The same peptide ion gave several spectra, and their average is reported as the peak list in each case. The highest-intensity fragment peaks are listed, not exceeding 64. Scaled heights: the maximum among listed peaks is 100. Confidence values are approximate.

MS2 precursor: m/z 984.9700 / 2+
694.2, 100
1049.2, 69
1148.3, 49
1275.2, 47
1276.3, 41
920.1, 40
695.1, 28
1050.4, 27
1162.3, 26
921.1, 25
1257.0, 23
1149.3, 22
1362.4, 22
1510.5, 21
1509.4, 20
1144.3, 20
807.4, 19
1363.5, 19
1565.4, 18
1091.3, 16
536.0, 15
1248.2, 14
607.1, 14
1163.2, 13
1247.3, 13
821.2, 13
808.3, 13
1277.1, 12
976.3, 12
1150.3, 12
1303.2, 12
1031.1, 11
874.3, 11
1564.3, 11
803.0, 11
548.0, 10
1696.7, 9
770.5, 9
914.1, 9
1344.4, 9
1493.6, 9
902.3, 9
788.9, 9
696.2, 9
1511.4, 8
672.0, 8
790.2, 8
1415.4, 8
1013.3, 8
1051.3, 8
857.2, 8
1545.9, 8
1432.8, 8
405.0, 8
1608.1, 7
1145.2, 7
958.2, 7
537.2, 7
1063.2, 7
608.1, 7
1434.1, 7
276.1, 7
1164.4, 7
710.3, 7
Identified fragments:
- 276.1: y2 +EK
- 405.0: y3 +E
- 536.0: y4 +M
- 694.2: y6 +SA
- 1148.3: y10
- 1247.3: y11 +V
- 1509.4: y13 +M(+15.99)D
- 821.2: b8
- 1162.3: b11 +VEL
- 1275.2: b12 +I
- 1564.3: b15 +SAM
- 790.2: y7-17
- 803.0: b8-18
- 1031.1: b10-18
- 1144.3: b11-18
- 1415.4: b14-18
- 607.1: y5 or b6
- 902.3: y8-18 or b9-18
- 920.1: y8 or b9
- 1049.2: y9 or b10
- 1344.4: b13-18 or y12-18
- 1362.4: y12 or b13
- 695.1: y6 M+1
- 1145.2: b11-18 M+1
- 1149.3: y10 M+1
- 1163.2: b11 M+1
- 1276.3: b12 M+1
- 1510.5: y13 M+1
Assignment: AAMSVM(+15.99)DVVELISAMEEK
ID confidence: 55%
Not ruled out: AAM(+15.99)SVMDVVELISAMEEK (40%)
The doubt is over which residue is modified.
From protein: Large ribosomal subunit protein bL12 (rplL, P0A7K2); Location: 13-30; Taxon: Escherichia coli

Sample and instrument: The analysed material came from Escherichia coli. Fragmentation type: CID. MS2 resolution: low (0.5 m/z tolerance).